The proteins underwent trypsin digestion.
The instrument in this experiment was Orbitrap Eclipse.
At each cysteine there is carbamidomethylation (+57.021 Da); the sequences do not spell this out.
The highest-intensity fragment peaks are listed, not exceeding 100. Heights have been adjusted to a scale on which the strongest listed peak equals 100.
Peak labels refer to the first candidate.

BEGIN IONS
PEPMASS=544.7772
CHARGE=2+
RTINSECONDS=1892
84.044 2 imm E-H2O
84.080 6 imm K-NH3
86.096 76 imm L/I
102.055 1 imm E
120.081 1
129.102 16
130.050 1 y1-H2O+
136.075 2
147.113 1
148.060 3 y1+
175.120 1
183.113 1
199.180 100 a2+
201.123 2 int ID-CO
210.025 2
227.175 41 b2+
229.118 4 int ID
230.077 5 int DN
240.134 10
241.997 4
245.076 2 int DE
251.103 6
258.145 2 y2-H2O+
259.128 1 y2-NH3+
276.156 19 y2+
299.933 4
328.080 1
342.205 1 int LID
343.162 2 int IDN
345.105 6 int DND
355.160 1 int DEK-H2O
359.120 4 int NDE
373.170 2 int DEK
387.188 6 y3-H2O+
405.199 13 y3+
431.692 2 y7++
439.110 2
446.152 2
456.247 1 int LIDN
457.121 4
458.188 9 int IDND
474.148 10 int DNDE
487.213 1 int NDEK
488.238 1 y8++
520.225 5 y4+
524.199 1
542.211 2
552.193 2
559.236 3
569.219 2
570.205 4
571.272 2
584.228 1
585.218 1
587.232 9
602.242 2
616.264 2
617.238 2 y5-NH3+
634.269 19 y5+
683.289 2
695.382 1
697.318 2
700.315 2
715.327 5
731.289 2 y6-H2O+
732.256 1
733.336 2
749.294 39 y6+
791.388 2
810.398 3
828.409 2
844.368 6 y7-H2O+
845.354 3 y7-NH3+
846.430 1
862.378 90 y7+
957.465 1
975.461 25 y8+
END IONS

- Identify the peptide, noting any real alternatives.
  ILIDNDEKE 0.99

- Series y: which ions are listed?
  y1, y2, y3, y4, y5, y6, y7 and y8.

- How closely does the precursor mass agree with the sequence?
  Taking 544.7771 as the calculated m/z, the error equals +0.1 ppm.

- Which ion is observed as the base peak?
  At m/z 199.180: a2+, corresponding to the first 2 residues (IL), charge 1+, minus CO.

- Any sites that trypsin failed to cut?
  Yes: after K8 (1 in all).